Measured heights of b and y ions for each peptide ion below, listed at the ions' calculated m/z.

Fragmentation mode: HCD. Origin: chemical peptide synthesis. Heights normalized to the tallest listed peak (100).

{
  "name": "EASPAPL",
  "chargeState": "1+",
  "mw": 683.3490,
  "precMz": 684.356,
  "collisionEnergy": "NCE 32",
  "mz": [201.087, 229.155, 288.119, 300.192, 385.172, 397.245, 456.209, 484.277],
  "rel_int": [2, 100, 7, 4, 3, 14, 9, 4],
  "label": ["b2", "y2", "b3", "y3", "b4", "y4", "b5", "y5"]
}

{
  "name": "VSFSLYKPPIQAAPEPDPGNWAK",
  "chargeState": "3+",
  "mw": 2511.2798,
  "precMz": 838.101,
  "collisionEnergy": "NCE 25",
  "mz": [147.113, 187.108, 218.150, 334.176, 421.208, 442.717, 510.282, 534.292, 555.764, 591.283, 630.853, 666.372, 672.346, 697.356, 701.890, 825.451, 844.426, 884.426, 908.473, 990.005, 1013.469, 1046.547, 1090.063, 1110.521, 1132.640, 1163.597, 1181.559, 1207.113, 1252.596, 1260.699, 1331.736, 1402.773],
  "rel_int": [1, 5, 1, 2, 5, 8, 1, 10, 45, 8, 7, 23, 35, 8, 8, 3, 13, 32, 8, 25, 3, 7, 11, 100, 6, 4, 5, 2, 5, 2, 4, 21],
  "label": ["y1", "b2", "y2", "b3", "b4", "y8++", "b9++", "b5", "y10++", "y11++", "b11++", "b12++", "y6", "b6", "b13++", "b7", "y16++", "y8", "y17++", "y18++", "y9", "y19++", "y20++", "y10", "b10", "y21++", "y11", "y22++", "y12", "b11", "b12", "b13"]
}

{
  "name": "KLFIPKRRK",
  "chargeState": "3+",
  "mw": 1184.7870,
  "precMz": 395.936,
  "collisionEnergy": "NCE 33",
  "mz": [147.113, 242.186, 303.214, 342.735, 399.277, 442.297, 472.811, 520.348, 529.353, 684.463, 944.615],
  "rel_int": [3, 2, 3, 14, 7, 2, 64, 5, 100, 13, 2],
  "label": ["y1", "b2", "y2", "y5++", "y6++", "b7++", "y7++", "b8++", "y8++", "y5", "y7"]
}

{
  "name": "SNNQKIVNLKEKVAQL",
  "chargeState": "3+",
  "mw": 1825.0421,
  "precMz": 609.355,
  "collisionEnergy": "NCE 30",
  "mz": [132.102, 202.082, 260.160, 316.125, 331.198, 392.719, 408.253, 506.283, 521.816, 558.361, 571.351, 627.893, 634.852, 685.363, 687.404, 691.940, 698.899, 748.433, 755.969, 783.952, 784.431, 812.991, 815.499, 847.981, 898.474, 1011.558, 1042.625],
  "rel_int": [53, 100, 29, 21, 13, 11, 16, 13, 24, 16, 26, 39, 24, 61, 61, 50, 18, 32, 24, 63, 79, 50, 53, 24, 24, 21, 21],
  "label": ["y1", "b2", "y2", "b3", "y3", "b7++", "y7++", "b9++", "y9++", "y5", "y10++", "y11++", "b11++", "b6", "y6", "y12++", "b12++", "b13++", "y13++", "b14++", "b7", "y14++", "y7", "b15++", "b8", "b9", "y9"]
}